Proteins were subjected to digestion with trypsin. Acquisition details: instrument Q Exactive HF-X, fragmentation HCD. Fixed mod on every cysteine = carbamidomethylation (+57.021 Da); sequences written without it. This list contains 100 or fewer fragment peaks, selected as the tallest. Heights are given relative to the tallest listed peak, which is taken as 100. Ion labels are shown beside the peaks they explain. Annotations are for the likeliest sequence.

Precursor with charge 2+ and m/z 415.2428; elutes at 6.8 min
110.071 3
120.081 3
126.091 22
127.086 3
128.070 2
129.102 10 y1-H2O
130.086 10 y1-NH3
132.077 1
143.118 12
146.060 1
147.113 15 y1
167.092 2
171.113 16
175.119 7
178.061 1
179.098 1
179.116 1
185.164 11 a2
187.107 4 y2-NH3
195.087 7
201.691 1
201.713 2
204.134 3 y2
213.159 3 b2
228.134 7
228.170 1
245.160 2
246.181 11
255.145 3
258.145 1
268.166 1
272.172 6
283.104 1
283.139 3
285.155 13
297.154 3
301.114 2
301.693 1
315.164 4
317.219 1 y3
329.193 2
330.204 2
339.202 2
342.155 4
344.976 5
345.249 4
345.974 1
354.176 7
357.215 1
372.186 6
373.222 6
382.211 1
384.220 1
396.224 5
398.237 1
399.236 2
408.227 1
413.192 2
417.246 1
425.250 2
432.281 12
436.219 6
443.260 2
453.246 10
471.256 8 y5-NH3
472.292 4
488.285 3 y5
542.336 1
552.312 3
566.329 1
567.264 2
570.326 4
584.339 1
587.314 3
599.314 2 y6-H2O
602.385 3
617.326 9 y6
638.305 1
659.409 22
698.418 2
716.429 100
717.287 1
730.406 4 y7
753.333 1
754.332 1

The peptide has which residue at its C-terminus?
Lysine [K].

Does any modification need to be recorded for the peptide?
No.

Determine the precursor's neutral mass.
The calculation (m/z − 1.00728) × 2 returns 828.471 Da.

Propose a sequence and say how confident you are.
VLEGNLGK
Probability: 0.98
Alternative assignments: none in contention

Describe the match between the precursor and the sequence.
Theory gives m/z 415.2425; the error is then +0.6 ppm.

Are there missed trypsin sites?
No site was missed.

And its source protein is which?
Chaperonin GroEL 1 (groEL1, P40171), residues 425 to 432.